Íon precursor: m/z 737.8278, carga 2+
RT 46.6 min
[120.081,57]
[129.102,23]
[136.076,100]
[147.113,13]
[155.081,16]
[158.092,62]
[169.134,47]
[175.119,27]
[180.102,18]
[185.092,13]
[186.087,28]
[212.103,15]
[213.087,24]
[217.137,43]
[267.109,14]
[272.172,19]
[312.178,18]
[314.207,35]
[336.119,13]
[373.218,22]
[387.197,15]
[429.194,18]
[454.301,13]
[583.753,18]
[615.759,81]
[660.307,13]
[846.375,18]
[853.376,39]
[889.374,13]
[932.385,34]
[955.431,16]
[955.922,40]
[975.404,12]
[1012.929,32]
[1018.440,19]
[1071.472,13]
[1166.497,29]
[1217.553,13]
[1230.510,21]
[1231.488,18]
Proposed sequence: LMPDEGSM[+15.9949]YYPR
Certainty: fairly high
Not ruled out: nothing close
Mods: oxidation on M8
Formula: C64H95N15O21S2
Calculated mass: 1473.6268 Da
Precursor error: +9.6 ppm
Matched intensity: 34%
Cleavages seen: 4 of 11
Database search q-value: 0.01
Peak labels: 136.08 (imm(Y)) | 158.09 (y1-17) | 175.12 (y1) | 217.14 (a2) | 272.17 (y2) | 615.76 (y10^2) | 1018.44 (y8) | 1230.51 (y10)

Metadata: Taxon: Mus musculus. Protease: trypsin. Spectra were recorded on Q Exactive using HCD fragmentation.